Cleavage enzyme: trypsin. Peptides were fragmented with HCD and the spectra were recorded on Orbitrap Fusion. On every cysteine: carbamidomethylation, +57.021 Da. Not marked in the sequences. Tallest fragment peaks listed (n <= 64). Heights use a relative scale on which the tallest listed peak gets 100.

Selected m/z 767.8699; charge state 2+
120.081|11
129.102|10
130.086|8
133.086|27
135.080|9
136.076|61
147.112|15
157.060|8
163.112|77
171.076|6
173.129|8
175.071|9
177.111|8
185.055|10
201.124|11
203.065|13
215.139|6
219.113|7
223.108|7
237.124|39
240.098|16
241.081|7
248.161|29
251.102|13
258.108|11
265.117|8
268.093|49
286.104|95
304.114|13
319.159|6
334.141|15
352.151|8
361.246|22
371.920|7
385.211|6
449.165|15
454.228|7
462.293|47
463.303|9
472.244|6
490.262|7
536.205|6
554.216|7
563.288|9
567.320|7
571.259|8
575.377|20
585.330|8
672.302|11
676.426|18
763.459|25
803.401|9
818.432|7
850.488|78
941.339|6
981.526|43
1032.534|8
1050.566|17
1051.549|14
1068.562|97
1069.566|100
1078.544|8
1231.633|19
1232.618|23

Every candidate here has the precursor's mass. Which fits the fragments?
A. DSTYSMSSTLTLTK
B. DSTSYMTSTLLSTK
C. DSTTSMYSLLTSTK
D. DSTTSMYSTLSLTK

Choose A, DSTYSMSSTLTLTK.

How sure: 0.99
Assignments: 147.112 y1+, 248.161 y2+, 361.246 y3+, 462.293 y4+, 575.377 y5+, 676.426 y6+, 763.459 y7+, 850.488 y8+, 981.526 y9+, 1068.562 y10+, 1231.633 y11+, 203.065 b2+, 304.114 b3+, 554.216 b5+, 129.102 y1-H2O+, 130.086 y1-NH3+, 1050.566 y10-H2O+, 1051.549 y10-NH3+, 185.055 b2-H2O+, 286.104 b3-H2O+, 449.165 b4-H2O+, 536.205 b5-H2O+, 175.071 a2+, 215.139 internal-TL, 223.108 internal-YS-CO, 237.124 internal-TY-CO, 251.102 internal-YS, 265.117 internal-TY, 334.141 internal-STY-H2O, 352.151 internal-STY, 136.076 imm(Y), 1069.566 y10+ M+1